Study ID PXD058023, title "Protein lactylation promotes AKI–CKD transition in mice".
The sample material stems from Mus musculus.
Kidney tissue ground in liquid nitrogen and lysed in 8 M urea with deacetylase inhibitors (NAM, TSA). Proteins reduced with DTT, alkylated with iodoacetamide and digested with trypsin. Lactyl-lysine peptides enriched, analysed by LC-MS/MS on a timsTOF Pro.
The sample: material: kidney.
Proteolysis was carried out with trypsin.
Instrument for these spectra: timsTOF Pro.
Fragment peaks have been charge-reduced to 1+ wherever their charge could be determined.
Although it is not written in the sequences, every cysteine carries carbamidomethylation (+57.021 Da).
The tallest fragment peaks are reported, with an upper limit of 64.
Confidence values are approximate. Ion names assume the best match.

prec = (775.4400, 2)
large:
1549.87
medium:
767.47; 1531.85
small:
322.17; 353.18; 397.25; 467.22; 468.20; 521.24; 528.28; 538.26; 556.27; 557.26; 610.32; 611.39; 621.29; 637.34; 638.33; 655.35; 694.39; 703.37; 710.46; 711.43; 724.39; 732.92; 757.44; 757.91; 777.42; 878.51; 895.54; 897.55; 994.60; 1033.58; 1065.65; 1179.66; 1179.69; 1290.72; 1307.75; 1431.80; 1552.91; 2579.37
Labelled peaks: 397.25: y3 +HIK, 611.39: y4 +K[hydroxyisobutyryl], 710.46: y5 +V, 767.47: y6 +G, 895.54: y7 +Q, 994.60: y8 +V, 1065.65: y9 +A, 1179.69: y10 +N, 1307.75: y11 +Q, 556.27: b5, 655.35: b6 +V, 878.51: y7-17, 1290.72: y11-17, 353.18: b3-18, 467.22: b4-18, 468.20: b4-17, 538.26: b5-18, 637.34: b6-18, 638.33: b6-17, 528.28: a5, 1549.87: parent
Top hit: EIQNAVQGVK[hydroxyisobutyryl]HIK
Match confidence: 0.90
Molecular formula: C68H116N20O21
Theoretical neutral mass: 1548.8624 Da
Intensity explained: 77%
Backbone bonds with an ion: 9 of 12
Taxon: Mus musculus
Measured neutral mass: 1548.865 Da